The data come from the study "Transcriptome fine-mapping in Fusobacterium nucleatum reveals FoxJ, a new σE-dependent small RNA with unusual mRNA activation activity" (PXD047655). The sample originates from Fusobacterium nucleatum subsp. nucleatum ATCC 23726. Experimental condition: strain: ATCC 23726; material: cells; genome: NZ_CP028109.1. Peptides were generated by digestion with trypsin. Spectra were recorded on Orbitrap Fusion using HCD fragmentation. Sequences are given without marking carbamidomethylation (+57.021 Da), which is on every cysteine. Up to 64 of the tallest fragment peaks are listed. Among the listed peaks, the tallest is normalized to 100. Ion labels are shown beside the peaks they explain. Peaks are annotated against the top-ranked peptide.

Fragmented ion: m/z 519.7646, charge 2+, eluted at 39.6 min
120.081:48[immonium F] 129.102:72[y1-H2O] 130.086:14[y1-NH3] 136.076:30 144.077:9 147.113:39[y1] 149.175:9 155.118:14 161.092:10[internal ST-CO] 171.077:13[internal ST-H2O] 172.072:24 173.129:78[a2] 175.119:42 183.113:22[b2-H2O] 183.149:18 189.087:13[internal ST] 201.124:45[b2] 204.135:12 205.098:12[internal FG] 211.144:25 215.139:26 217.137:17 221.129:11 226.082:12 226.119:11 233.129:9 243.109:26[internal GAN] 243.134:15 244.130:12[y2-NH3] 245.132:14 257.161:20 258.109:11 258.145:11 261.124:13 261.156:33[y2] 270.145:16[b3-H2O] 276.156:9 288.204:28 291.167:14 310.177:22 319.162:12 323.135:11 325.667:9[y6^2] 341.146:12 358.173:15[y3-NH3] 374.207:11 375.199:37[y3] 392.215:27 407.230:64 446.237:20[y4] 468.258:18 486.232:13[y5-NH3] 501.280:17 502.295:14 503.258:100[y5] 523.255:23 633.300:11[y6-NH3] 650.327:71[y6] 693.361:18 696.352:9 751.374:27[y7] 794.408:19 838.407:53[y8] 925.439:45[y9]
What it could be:
1) LSSTFGANNK 0.99
Modifications: none
Molecular formula: C44H71N13O16
Precursor error: +0.5 ppm
Bonds covered: 9 of 9
Protein match: Hep/Hag repeat protein (HMPREF0397_2100, D5RFW5)
Species: Fusobacterium nucleatum
Measured neutral mass: 1037.515 Da